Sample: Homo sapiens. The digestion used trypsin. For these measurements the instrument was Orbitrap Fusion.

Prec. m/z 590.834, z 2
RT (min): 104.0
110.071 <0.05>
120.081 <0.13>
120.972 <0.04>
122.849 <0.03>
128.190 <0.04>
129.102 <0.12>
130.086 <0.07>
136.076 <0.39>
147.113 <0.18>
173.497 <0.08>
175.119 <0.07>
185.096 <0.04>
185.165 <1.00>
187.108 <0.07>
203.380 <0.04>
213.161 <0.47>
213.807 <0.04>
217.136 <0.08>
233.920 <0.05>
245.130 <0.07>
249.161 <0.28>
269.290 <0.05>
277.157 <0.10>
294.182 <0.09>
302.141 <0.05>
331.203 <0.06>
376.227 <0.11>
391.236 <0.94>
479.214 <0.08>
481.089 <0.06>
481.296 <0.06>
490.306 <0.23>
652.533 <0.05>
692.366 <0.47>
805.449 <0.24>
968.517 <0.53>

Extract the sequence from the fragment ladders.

Precursor neutral mass is 1179.653 Da (m/z 590.834, charge state 2+).

The y ladder begins at 19.018 (water plus a proton) and is read from the C-terminus:
y1 147.113: +128.095 = K
y2 294.182: +147.069 = F
y3 391.236: +97.054 = P
y4 490.306: +99.070 = V
y6 692.366: +202.060 = a gap that fits A + M, or D + S (order open)
y7 805.449: +113.083 = L/I
y8 968.517: +163.068 = Y
Final y -> MH+: 212.14 = a gap that fits L/I + V (order open)

The b-ion series, read from the N-terminus, with a start of 1.007 (one proton):
b2 213.161: +212.154 = a gap that fits L/I + V (order open)
b3 376.227: +163.066 = Y

So far the sequence reads <212.154>YL<202.060>VPFK, with masses in place of the unread parts. L stands for leucine or isoleucine, which have the same mass.

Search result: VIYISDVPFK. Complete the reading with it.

The gap of 212.154 is VI, calculated 212.152.
The gap of 202.060 is SD, calculated 202.059.
Total: 1179.654 Da calculated, 1179.653 Da from the precursor.

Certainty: 0.99
Explained peaks: immonium F 120.081, y1-H2O 129.102, y1-NH3 130.086, immonium Y 136.076, y1 147.113, a2 185.165, b2 213.161, int PF-CO 217.136, int PF 245.130, y2-NH3 277.157, y2 294.182, b3 376.227, y3 391.236, int YISD 479.214, y4 490.306, y6 692.366, y7 805.449, y8 968.517